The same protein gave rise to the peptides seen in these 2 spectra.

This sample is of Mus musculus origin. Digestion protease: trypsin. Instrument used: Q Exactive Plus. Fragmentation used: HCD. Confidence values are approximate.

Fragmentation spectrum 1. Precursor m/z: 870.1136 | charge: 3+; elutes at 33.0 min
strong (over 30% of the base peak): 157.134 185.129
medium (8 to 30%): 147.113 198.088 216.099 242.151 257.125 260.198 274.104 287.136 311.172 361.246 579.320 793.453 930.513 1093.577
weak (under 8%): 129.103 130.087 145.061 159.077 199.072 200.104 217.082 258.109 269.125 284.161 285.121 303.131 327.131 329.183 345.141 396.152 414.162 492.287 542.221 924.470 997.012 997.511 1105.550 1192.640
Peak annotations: 157.134 a2, 185.129 b2, 198.088 QS-H2O internal, 579.320 y5, 930.513 y7, 793.453 y6, 1093.577 y8, 242.151 b3, 147.113 y1, 361.246 y3, 274.104 SEG internal, 287.136 AQS internal, 216.099 QS internal, 260.198 y2, 311.172 b4-H2O, 257.125 GAQ internal, 129.103 y1-H2O, 997.511 y17²⁺ iso1, 269.125 AQS-H2O internal, 217.082 SE internal, 285.121 QSS-H2O internal, 258.109 QE internal, 159.077 SA internal, 145.061 GS internal, 329.183 b4, 345.141 ASEG internal, 130.087 y1-NH3, 924.470 y15-NH3²⁺, 492.287 y4, 997.012 y17²⁺, 199.072 SE-H2O internal, 303.131 QSS internal, 200.104 AQ internal, 1192.640 y9
Peptide call: AIGSASEGAQSSLQEVYHK[+86.0368]SMTLK
Confidence in the match: highly likely, 90%

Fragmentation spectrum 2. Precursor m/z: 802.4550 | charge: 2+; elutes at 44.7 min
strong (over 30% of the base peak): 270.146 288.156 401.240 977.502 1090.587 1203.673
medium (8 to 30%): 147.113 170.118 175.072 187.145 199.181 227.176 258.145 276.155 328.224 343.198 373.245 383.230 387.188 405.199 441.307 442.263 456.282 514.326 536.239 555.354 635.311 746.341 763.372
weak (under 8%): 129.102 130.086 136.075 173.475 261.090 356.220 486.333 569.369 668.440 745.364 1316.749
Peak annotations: 270.146 b3-H2O, 288.156 b3, 977.502 y7, 401.240 b4, 1090.587 y8, 1203.673 y9, 536.239 y4, 635.311 y5, 763.372 y6, 199.181 LI-CO internal, 343.198 K[+86.0368]Q internal, 456.282 LK[+86.0368]Q internal, 276.155 y2, 387.188 y3-H2O, 227.176 LI internal, 258.145 y2-H2O, 328.224 LK[+86.0368] internal, 147.113 y1, 373.245 a4, 746.341 y6-NH3, 441.307 ILK[+86.0368] internal, 383.230 b4-H2O, 555.354 LK[+86.0368]QV internal, 405.199 y3, 175.072 b2, 514.326 b5, 129.102 y1-H2O, 745.364 y6-H2O, 130.086 y1-NH3, 1316.749 y10, 569.369 ILK[+86.0368]Q internal, 486.333 a5, 261.090 ME internal
Peptide call: SSLIILK[+86.0368]QVMEEK
Confidence in the match: highly likely, 90%

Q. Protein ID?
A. Proteasome subunit alpha type-5 (Psma5, Q9Z2U1).

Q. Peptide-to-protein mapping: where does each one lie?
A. AIGSASEGAQSSLQEVYHKSMTLK (169-192), SSLIILKQVMEEK (197-209).

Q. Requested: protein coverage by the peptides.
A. They cover 15% of the protein, 37 of its 241 residues.